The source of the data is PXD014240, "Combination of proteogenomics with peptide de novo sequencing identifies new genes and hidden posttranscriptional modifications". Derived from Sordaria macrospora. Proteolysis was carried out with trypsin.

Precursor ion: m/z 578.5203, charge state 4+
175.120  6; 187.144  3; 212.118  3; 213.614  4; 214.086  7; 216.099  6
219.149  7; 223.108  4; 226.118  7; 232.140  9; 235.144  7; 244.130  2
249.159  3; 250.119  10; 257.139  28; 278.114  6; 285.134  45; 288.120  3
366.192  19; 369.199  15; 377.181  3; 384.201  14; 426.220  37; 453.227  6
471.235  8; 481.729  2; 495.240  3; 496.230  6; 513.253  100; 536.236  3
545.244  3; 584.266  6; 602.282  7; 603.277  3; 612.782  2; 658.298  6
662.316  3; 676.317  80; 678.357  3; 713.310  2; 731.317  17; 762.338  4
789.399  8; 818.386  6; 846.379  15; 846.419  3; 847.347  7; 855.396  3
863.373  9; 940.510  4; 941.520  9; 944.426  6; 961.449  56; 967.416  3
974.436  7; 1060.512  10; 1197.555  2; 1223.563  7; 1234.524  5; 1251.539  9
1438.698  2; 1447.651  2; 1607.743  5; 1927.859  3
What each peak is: 175.120 is y1 | 232.140 is y2 | 369.199 is y3 | 426.220 is y4 | 213.614 is y4^2+ | 513.253 is y5 | 676.317 is y6 | 789.399 is y7 | 846.419 is y8 | 961.449 is y9 | 1060.512 is y10 | 855.396 is y15^2+ | 1927.859 is y17 | 285.134 is b2 | 384.201 is b3 | 471.235 is b4 | 602.282 is b5 | 731.317 is b6 | 974.436 is b8 | 1251.539 is b10 | 818.386 is b14^2+ | 495.240 is y5-H2O | 496.230 is y5-NH3 | 658.298 is y6-H2O | 944.426 is y9-NH3 | 366.192 is b3-H2O | 453.227 is b4-H2O | 584.266 is b5-H2O | 713.310 is b6-H2O | 536.236 is b9-NH3^2+ | 1234.524 is b10-NH3 | 257.139 is a2 | 244.130 is internal DK | 250.119 is internal NY-CO | 278.114 is internal NY | 377.181 is internal NYV
Peptide matches:
* HFVSMEDKNYVN[Deamidated]GLYSGHGR (99%)
PTMs: deamidation on N12 | Elemental formula: C101H147N29O32S | Backbone bonds with an ion: 16 of 19 | Measured neutral mass: 2310.052 Da | Residues whose order the peaks leave open: H1-F2, D7-K8, N9-Y10